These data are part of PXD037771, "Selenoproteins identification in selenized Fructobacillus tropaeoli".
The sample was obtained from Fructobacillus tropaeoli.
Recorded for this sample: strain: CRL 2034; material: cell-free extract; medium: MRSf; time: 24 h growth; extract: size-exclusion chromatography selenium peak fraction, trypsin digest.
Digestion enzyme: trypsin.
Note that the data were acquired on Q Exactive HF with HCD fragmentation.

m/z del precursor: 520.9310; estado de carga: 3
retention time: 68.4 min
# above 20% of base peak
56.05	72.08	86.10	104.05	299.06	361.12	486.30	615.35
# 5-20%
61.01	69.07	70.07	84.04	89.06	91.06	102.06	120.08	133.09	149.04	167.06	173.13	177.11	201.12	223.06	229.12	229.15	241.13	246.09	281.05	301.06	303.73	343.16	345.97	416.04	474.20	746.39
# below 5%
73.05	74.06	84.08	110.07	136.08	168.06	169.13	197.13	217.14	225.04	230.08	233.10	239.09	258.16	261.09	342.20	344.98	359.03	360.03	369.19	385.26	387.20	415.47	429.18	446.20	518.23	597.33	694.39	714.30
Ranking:
#1 MNDIVEIMETRPL, probability 0.99
Modifications: none | Formula: C66H113N17O22S2 | Precursor mass error: +1.5 ppm | Matched intensity: 56% | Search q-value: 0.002 | Protein match: Small ribosomal subunit protein uS17 (rpsQ, A0A3F3HGP3) | Organism: Fructobacillus tropaeoli | Precursor neutral mass: 1559.771 Da | Termini: one end was not made by the enzyme
Ions assigned: {"229.15": "y2", "385.26": "y3", "486.30": "y4", "615.35": "y5", "746.39": "y6", "246.09": "b2", "361.12": "b3", "474.20": "b4", "597.33": "y5-H2O", "201.12": "internal DI-CO", "229.12": "internal DI", "230.08": "internal ND", "233.10": "internal ME-CO", "258.16": "internal TR", "261.09": "internal ME", "342.20": "internal IVE", "343.16": "internal NDI", "369.19": "internal ETR-H2O", "387.20": "internal ETR", "70.07": "Imm-P", "72.08": "Imm-V", "74.06": "Imm-T", "84.04": "Imm-E-H2O", "86.10": "Imm-L/I", "102.06": "Imm-E", "104.05": "Imm-M"}